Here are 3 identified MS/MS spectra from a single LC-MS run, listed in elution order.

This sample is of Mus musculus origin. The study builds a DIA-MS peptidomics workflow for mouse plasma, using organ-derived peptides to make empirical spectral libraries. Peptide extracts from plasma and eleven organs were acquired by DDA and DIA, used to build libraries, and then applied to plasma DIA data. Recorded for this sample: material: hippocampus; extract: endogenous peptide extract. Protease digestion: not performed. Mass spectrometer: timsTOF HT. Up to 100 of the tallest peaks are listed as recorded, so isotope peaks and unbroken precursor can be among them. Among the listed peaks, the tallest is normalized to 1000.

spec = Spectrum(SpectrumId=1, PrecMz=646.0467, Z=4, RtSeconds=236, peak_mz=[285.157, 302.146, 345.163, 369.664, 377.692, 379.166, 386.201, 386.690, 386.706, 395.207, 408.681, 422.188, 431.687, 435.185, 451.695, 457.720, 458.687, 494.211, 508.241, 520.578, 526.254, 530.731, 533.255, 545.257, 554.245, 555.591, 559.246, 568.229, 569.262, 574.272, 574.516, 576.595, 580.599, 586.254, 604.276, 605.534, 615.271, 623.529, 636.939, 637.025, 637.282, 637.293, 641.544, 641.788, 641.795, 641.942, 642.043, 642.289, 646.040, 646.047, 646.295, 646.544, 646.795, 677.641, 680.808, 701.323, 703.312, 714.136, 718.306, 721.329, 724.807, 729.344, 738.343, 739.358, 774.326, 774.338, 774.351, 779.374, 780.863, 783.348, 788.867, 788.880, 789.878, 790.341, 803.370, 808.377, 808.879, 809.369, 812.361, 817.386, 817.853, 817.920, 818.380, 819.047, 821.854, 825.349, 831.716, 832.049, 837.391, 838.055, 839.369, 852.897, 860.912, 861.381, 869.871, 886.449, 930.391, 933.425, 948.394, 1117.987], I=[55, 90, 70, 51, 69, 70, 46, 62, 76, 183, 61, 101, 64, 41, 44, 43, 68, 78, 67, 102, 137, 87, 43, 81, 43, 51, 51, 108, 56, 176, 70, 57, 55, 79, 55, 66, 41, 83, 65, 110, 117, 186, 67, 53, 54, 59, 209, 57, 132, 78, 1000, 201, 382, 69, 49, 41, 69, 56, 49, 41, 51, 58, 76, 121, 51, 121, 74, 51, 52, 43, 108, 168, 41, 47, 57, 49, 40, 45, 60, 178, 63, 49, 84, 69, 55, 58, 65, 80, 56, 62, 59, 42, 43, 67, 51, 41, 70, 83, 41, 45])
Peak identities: 302.146 y7³⁺, 345.163 y8³⁺, 379.166 b8-NH3²⁺, 386.201 y3-H2O, 386.690 y6-NH3²⁺, 395.207 y6²⁺, 422.188 b9-H2O²⁺, 494.211 b11-H2O²⁺, 508.241 y8-H2O²⁺, 526.254 y13³⁺, 533.255 y4, 545.257 y14³⁺, 574.272 y15³⁺, 641.544 parent-H2O⁴⁺, 641.788 parent-NH3⁴⁺, 641.795 parent-H2O⁴⁺ iso1, 646.047 parent⁴⁺, 701.323 y11-NH3²⁺, 729.344 y12-H2O²⁺, 738.343 y12²⁺, 774.338 b8, 788.880 y13²⁺, 808.377 y22³⁺, 812.361 b23³⁺, 817.386 y14²⁺, 837.391 y23³⁺, 839.369 b17²⁺, 860.912 y15²⁺, 861.381 b9, 930.391 b10-H2O, 948.394 b10
ID: ASEREGSGSSGTGEQKEDQKEEKQ
Estimated probability: 99%
Close rivals: none found

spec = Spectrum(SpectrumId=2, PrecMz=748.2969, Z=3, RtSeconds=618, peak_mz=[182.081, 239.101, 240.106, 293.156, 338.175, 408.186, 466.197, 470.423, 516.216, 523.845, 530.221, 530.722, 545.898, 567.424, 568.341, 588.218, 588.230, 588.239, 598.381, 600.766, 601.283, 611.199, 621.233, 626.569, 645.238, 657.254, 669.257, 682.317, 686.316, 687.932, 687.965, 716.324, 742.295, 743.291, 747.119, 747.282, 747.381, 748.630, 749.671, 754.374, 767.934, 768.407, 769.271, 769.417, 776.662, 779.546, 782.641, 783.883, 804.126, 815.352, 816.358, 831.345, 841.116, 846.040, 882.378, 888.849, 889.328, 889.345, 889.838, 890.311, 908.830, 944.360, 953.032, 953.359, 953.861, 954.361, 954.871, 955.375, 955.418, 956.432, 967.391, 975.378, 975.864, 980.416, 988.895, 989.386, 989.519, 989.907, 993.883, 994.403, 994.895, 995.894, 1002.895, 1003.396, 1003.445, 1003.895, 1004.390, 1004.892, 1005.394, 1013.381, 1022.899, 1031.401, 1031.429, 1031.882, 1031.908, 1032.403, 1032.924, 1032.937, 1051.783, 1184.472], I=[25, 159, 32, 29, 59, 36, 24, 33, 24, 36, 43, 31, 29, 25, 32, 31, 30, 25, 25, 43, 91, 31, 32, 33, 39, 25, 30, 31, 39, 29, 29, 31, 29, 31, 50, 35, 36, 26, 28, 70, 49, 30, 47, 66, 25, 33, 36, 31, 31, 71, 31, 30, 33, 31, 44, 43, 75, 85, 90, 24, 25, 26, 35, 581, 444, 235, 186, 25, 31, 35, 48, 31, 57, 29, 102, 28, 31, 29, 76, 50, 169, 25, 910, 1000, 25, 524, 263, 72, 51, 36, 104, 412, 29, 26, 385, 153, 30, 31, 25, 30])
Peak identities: 182.081 y1, 239.101 y2, 240.106 y2 iso1, 338.175 y3, 408.186 b7²⁺, 530.221 b9²⁺, 530.722 b9²⁺ iso1, 645.238 b11²⁺, 657.254 y11²⁺, 686.316 b6, 742.295 parent-H2O³⁺, 815.352 b7, 816.358 b7 iso1, 888.849 b15²⁺, 889.345 b15²⁺ iso1, 944.360 b16-H2O²⁺, 953.359 b16²⁺, 953.861 b16²⁺ iso1, 954.361 b16²⁺ iso2, 993.883 b17-H2O²⁺, 1002.895 b17²⁺, 1003.396 b17²⁺ iso1, 1003.895 b17²⁺ iso2, 1004.390 b17²⁺ iso3, 1022.899 b18-NH3²⁺, 1031.401 b18²⁺, 1031.908 b18²⁺ iso1, 1032.403 b18²⁺ iso2, 1184.472 y10
ID: AVREDDEDEDDDKEDEVGY
Estimated probability: 99%
Close rivals: none found

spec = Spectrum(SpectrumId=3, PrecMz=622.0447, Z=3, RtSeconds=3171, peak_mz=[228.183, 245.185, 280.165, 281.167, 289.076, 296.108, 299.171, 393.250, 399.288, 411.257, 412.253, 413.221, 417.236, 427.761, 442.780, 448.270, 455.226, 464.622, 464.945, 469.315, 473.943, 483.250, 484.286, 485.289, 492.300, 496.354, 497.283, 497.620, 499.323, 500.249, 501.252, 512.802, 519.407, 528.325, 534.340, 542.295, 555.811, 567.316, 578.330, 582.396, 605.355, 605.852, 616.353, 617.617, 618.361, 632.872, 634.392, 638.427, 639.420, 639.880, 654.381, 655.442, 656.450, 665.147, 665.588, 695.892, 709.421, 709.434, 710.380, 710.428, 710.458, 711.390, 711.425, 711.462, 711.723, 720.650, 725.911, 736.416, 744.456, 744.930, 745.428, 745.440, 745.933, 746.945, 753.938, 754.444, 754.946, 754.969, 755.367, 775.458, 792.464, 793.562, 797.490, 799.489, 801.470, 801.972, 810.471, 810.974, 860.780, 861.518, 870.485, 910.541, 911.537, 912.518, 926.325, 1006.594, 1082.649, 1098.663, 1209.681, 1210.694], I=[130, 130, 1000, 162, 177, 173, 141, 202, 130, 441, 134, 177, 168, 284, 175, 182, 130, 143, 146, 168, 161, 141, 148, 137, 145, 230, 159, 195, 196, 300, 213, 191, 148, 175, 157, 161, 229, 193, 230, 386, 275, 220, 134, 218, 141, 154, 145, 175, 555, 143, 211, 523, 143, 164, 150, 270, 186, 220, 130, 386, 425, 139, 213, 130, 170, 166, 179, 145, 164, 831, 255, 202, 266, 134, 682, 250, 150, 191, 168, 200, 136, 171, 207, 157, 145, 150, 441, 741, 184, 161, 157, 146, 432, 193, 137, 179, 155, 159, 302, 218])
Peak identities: 245.185 y2, 299.171 int IGQ, 427.761 b10²⁺, 469.315 b5, 512.802 b12²⁺, 582.396 b6, 605.355 b14²⁺, 605.852 b14²⁺ iso1, 639.420 b7, 655.442 y6, 656.450 y6 iso1, 710.428 b16²⁺, 710.458 b8, 711.462 b8 iso1, 744.930 b17-H2O²⁺, 745.428 b17-H2O²⁺ iso1, 745.933 b17-H2O²⁺ iso2, 753.938 b17²⁺, 754.444 b17²⁺ iso1, 754.946 b17²⁺ iso2, 797.490 b9, 801.470 b18-H2O²⁺, 801.972 b18-H2O²⁺ iso1, 810.471 b18²⁺, 810.974 b18²⁺ iso1, 911.537 b11, 1006.594 b12-H2O, 1209.681 b14, 1210.694 b14 iso1
ID: AKVAVLGASGGIGQPLSLLL
Estimated probability: 99%
Close rivals: none found